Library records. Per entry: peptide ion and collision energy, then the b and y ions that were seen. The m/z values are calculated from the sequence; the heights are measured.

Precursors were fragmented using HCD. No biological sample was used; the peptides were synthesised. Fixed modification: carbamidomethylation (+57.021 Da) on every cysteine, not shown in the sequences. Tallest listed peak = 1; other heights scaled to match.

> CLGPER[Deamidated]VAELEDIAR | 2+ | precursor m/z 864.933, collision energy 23
175.119 , 0.100 (y1)
246.156 , 0.190 (y2)
274.122 , 0.330 (b2)
331.143 , 0.230 (b3)
359.240 , 0.130 (y3)
474.267 , 0.190 (y4)
557.239 , 0.110 (b5)
603.310 , 0.260 (y5)
699.865 , 0.450 (y12 2+)
714.324 , 0.100 (b6)
716.394 , 0.340 (y6)
728.376 , 1.000 (y13 2+)
784.918 , 0.070 (y14 2+)
813.392 , 0.180 (b7)
845.436 , 0.360 (y7)
884.429 , 0.080 (b8)
916.473 , 0.940 (y8)
1013.472 , 0.050 (b9)
1015.542 , 0.560 (y9)
1126.556 , 0.050 (b10)
1172.627 , 0.140 (y10)
1255.599 , 0.050 (b11)
1301.670 , 0.020 (y11)
1370.626 , 0.020 (b12)
1398.722 , 0.130 (y12)
1455.744 , 0.270 (y13)
1483.710 , 0.040 (b13)
1554.747 , 0.040 (b14)

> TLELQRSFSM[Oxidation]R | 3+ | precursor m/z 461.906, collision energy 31
175.119 , 0.062 (y1)
215.139 , 0.250 (b2)
344.182 , 0.021 (b3)
409.186 , 0.021 (y3)
464.227 , 0.062 (y7 2+)
520.769 , 0.271 (y8 2+)
585.290 , 1.000 (y9 2+)
641.832 , 0.167 (y10 2+)
643.287 , 0.021 (y5)

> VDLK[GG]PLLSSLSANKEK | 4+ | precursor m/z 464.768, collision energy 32
147.113 , 0.120 (y1)
215.103 , 0.290 (b2)
276.155 , 0.060 (y2)
285.666 , 0.080 (b4 2+)
295.169 , 0.040 (y5 2+)
328.187 , 0.090 (b3)
338.685 , 0.100 (y6 2+)
390.734 , 0.030 (b6 2+)
395.227 , 0.140 (y7 2+)
404.250 , 0.100 (y3)
429.582 , 0.120 (y12 3+)
438.743 , 0.190 (y8 2+)
482.259 , 0.500 (y9 2+)
518.293 , 0.180 (y4)
538.801 , 0.310 (y10 2+)
570.325 , 0.150 (b4)
589.330 , 0.280 (y5)
595.343 , 0.110 (y11 2+)
643.869 , 0.340 (y12 2+)
676.362 , 1.000 (y6)
764.938 , 0.040 (y13 2+)
780.461 , 0.160 (b6)
789.446 , 0.320 (y7)
876.479 , 0.260 (y8)
963.511 , 0.450 (y9)
1076.595 , 0.190 (y10)
1189.679 , 0.050 (y11)

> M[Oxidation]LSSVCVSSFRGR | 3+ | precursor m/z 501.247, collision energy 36
175.119 , 0.250 (y1)
232.140 , 0.060 (y2)
261.127 , 0.150 (b2)
355.191 , 0.120 (y6 2+)
404.725 , 0.120 (y7 2+)
484.740 , 0.430 (y8 2+)
534.274 , 0.220 (y9 2+)
577.790 , 0.390 (y10 2+)
621.306 , 1.000 (y11 2+)
677.848 , 0.120 (y12 2+)
709.374 , 0.120 (y6)
808.442 , 0.060 (y7)
968.473 , 0.050 (y8)

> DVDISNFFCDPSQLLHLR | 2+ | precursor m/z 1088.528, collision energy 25
175.119 , 0.120 (y1)
288.203 , 0.060 (y2)
330.130 , 0.260 (b3)
425.262 , 0.230 (y3)
443.214 , 0.120 (b4)
538.346 , 0.140 (y4)
651.430 , 0.060 (y5)
779.489 , 0.030 (y6)
791.357 , 0.210 (b7)
823.909 , 0.110 (y13 2+)
867.425 , 0.200 (y14 2+)
923.967 , 0.390 (y15 2+)
938.425 , 0.060 (b8)
944.930 , 0.030 (b16 2+)
963.573 , 1.000 (y8)
981.481 , 0.200 (y16 2+)
1031.015 , 0.160 (y17 2+)
1078.600 , 0.220 (y9)
1213.483 , 0.150 (b10)
1238.631 , 0.350 (y10)
1385.699 , 0.320 (y11)
1532.768 , 0.130 (y12)
1646.811 , 0.040 (y13)
1733.843 , 0.150 (y14)

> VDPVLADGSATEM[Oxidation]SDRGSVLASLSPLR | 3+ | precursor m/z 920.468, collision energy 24
175.119 , 0.042 (y1)
215.103 , 0.083 (b2)
312.155 , 0.229 (b3)
385.256 , 0.042 (y3)
411.224 , 0.229 (b4)
472.288 , 0.062 (y4)
524.308 , 0.271 (b5)
595.345 , 0.188 (b6)
628.378 , 0.042 (y12 2+)
672.404 , 0.042 (y6)
710.372 , 0.062 (b7)
743.441 , 0.062 (y7)
767.393 , 0.042 (b8)
802.925 , 0.021 (y15 2+)
854.425 , 0.021 (b9)
856.525 , 0.042 (y8)
867.446 , 0.042 (y16 2+)
902.905 , 0.042 (b18 2+)
917.970 , 0.125 (y17 2+)
953.489 , 0.146 (y18 2+)
997.005 , 0.104 (y19 2+)
1025.515 , 0.500 (y20 2+)
1026.510 , 0.188 (b11)
1083.029 , 0.688 (y21 2+)
1118.547 , 1.000 (y22 2+)
1175.089 , 0.708 (y23 2+)
1224.624 , 0.083 (y24 2+)
1273.150 , 0.146 (y25 2+)

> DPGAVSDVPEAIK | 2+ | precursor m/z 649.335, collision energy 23
147.113 , 0.090 (y1)
213.087 , 0.160 (b2)
260.197 , 0.040 (y2)
270.108 , 0.380 (b3)
331.234 , 0.050 (y3)
341.146 , 1.000 (b4)
440.214 , 0.700 (b5)
479.266 , 0.020 (y9 2+)
527.246 , 0.110 (b6)
543.295 , 0.020 (y11 2+)
557.329 , 0.250 (y5)
591.822 , 0.200 (y12 2+)
642.273 , 0.050 (b7)
656.398 , 0.100 (y6)
741.341 , 0.100 (b8)
771.425 , 0.110 (y7)
858.457 , 0.540 (y8)
957.525 , 0.400 (y9)
1028.562 , 0.050 (y10)
1038.474 , 0.020 (b11)
1085.584 , 0.080 (y11)
1151.558 , 0.020 (b12)